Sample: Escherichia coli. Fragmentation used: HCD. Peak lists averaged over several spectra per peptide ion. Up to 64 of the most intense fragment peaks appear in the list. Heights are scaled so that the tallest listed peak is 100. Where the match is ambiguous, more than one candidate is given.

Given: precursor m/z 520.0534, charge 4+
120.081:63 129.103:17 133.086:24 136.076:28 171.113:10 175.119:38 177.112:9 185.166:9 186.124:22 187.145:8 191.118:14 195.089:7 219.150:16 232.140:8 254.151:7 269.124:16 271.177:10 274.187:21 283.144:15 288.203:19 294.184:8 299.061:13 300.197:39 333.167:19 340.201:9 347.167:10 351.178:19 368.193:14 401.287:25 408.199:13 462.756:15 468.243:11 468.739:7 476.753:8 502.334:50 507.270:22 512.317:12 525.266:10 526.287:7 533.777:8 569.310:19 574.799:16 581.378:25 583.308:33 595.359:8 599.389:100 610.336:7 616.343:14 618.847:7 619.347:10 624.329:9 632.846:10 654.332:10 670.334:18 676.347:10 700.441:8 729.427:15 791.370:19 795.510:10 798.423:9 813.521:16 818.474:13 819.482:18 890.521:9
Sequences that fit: {"NVHGVYKPGNVVLTPTILR": "near certain, 99%"}
PTMs: none
Calculated mass: 2076.1844 Da
Matched intensity: 59%
Backbone bonds with an ion: 15 of 18
From protein: Fructose-bisphosphate aldolase class 2 (fbaA, P0AB71)
Organism: Escherichia coli
Order not shown by the fragments: N1-H3, P8-G9
Annotated peaks:
Y immonium 136.076
y1 175.119
a2 186.124
internal HG 195.089
internal PGN 269.124
y2-17 271.177
y2 288.203
y5^2+ 300.197
b3-18 333.167
b3 351.178
internal PGNV 368.193
y3 401.287
b4 408.199
b9-17^2+ 468.243
b9-17^2+ iso1 468.739
b9^2+ 476.753
y4 502.334
b5 507.270
b10-17^2+ 525.266
b10^2+ 533.777
b11-17^2+ 574.799
y5-18 581.378
b11^2+ 583.308
y5 599.389
b12-17^2+ 624.329
b12^2+ 632.846
b6 670.334
y6 700.441
y7-18 795.510
b7 798.423
y7 813.521